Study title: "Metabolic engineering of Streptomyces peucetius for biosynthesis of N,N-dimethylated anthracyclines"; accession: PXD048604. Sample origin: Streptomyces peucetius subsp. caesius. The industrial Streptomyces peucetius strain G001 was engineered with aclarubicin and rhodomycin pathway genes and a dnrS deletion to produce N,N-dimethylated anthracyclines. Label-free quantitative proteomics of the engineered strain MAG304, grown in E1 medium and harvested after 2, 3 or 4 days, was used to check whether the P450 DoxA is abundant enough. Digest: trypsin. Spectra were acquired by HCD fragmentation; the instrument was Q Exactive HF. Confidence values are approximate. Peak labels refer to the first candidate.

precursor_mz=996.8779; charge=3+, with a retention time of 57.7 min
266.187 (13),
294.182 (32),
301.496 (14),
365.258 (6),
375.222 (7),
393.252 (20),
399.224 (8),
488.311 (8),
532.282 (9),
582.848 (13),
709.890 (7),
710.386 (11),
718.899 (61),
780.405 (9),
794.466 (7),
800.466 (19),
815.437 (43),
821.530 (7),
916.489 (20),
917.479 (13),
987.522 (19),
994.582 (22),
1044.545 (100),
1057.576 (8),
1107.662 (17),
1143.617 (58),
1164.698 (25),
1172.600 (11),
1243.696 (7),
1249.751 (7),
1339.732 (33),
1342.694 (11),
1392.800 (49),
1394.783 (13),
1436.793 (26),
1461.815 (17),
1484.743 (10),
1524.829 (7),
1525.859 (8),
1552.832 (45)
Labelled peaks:
532.282	y5+
815.437	y8+ +PSV
916.489	y9+ +T
987.522	y10+ +A
1044.545	y11+ +G
1143.617	y12+ +V
1339.732	y14+ +PV
1436.793	y15+ +P
718.899	y15++
794.466	b7+
994.582	b9+ +TV
1107.662	b10+ +L
1164.698	b11+ +G
582.848	b11++
1392.800	b13+ +ID
1552.832	b14+ +C[Carbamidomethyl]
709.890	y15-H2O++
710.386	y15-NH3++
1524.829	a14+
294.182	PPV internal
393.252	PPVV internal
399.224	LGID internal
Candidates, best first: {"IWARPAVTVLGIDC[Carbamidomethyl]PPVVGATPSVQASAR": 0.90}
Mods: carbamidomethylation on C14 | Calculated monoisotopic mass: 2987.6015 Da | Explained intensity: 77% | Backbone bonds with an ion: 13 of 28 | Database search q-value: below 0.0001 | Species: Streptomyces peucetius | Measured neutral mass: 2987.612 Da | Order not fixed by the main ion series: I1-V7, T8-V9, I12-D13, P16-V17, P22-V24, Q25-R29